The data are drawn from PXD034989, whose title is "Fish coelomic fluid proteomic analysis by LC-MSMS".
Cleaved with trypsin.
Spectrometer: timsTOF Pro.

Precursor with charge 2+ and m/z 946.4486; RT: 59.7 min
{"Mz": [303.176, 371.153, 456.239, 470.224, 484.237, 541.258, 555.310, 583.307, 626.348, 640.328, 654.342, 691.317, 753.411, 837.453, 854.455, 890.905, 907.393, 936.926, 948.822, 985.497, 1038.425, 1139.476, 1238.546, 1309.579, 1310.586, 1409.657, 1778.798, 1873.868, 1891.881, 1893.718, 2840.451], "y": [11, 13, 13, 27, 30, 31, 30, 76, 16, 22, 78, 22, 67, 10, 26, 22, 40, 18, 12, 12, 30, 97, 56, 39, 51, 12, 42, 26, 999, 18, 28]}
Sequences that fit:
- LPDSAVAVTMSEC[Carbamidomethyl]EVGAR - very high, 99%
PTMs: carbamidomethylation on C13 | Monoisotopic mass: 1890.8815 Da | Precursor error: +0.6 ppm | Share of listed intensity explained: 91% | Backbone bonds with an ion: 9 of 17 | Observed mass: 1890.883 Da | Order not fixed by the main ion series: P2-A5, S11-E12, C13-V15, G16-R18
Interpreted peaks:
303.176: y3
691.317: y6
907.393: y8
1038.425: y9
1139.476: y10
1238.546: y11
1309.579: y12
1778.798: y17
484.237: b5
583.307: b6
654.342: b7
753.411: b8
854.455: b9
985.497: b10
555.310: a6
626.348: a7
1891.881: p
371.153: internal PDSA
470.224: internal PDSAV
541.258: internal PDSAVA
1310.586: y12 isotope